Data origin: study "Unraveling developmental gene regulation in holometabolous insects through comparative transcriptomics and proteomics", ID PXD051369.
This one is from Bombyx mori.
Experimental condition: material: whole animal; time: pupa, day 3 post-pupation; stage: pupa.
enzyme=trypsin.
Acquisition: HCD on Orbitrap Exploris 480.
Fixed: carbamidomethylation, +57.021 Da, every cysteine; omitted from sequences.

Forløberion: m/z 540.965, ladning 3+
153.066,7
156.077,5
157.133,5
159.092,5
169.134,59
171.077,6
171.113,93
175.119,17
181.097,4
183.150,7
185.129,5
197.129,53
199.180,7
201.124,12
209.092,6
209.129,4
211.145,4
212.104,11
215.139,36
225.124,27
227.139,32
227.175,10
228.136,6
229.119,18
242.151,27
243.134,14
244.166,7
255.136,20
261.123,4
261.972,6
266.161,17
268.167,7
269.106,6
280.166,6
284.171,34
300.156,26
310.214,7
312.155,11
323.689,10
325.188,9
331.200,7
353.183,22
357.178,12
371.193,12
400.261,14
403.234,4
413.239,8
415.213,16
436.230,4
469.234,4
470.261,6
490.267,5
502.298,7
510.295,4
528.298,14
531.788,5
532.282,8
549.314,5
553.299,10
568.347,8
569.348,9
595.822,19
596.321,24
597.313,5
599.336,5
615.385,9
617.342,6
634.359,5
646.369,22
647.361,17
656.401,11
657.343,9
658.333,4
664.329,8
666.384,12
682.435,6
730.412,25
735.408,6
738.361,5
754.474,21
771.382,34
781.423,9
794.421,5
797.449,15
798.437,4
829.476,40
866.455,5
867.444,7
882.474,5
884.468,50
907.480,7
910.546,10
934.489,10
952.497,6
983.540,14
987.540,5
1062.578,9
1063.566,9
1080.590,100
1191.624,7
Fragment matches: y2+ +HK 284.171, y3+ +M 415.213, y4+ +L 528.298, y5+ +E 657.343, y6+ +N 771.382, y7+ +L 884.468, y8+ +V 983.540, y9+ +P 1080.590, b2+ +AV 171.113, b3+ +E 300.156, b4+ +L 413.239, y2-H2O+ 266.161, y7-H2O+ 866.455, y7-NH3+ 867.444, y9-H2O+ 1062.578, y9-NH3+ 1063.566, y9-H2O++ 531.788, y9-NH3++ 532.282, y10-NH3+ 1191.624, y10-H2O++ 595.822, y10-NH3++ 596.321, internal-PVL 310.214, internal-QPV 325.188, internal-ELQ-H2O 353.183, internal-LNE 357.178, internal-ELQ 371.193, internal-VELQ 470.261, internal-PVLNE 553.299, internal-PVLNEL 666.384
Best candidate: AVELQPVLNELMHK
Conf.: high
Modifications: none
Bond coverage: 11 of 13
Observed mass: 1619.873 Da
Residues whose order the peaks leave open: A1-V2, H13-K14